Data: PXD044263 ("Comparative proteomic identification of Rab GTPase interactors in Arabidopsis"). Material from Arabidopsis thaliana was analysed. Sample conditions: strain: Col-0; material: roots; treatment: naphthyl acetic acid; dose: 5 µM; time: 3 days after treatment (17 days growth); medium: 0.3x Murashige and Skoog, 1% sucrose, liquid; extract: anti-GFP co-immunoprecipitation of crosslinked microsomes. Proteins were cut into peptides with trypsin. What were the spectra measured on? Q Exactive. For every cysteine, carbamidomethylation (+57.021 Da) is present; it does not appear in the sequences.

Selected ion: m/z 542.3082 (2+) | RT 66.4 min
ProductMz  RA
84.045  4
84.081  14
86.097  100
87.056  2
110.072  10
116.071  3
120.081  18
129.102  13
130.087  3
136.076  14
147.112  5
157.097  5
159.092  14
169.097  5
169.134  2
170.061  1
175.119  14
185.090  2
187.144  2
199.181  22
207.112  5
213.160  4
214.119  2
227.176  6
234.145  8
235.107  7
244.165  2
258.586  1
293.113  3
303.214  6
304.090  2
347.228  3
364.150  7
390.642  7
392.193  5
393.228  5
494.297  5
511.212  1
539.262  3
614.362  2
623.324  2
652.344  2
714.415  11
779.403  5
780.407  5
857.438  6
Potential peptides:
1. LLAYEFLSK: near certain, 99%
PTMs: none | Chemical formula: C53H82N10O14 | Intensity explained: 66% | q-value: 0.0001 | Order not fixed by the main ion series: A3-E5
Peak labels: 147.112 -> y1, 234.145 -> y2, 347.228 -> y3, 494.297 -> y4, 857.438 -> y7, 227.176 -> b2, 129.102 -> y1-H2O, 130.087 -> y1-NH3, 199.181 -> a2, 207.112 -> AY-CO internal, 235.107 -> AY internal, 293.113 -> YE internal, 364.150 -> AYE internal, 84.045 -> imm. E-H2O, 84.081 -> imm. K-NH3, 86.097 -> imm. L/I, 120.081 -> imm. F, 136.076 -> imm. Y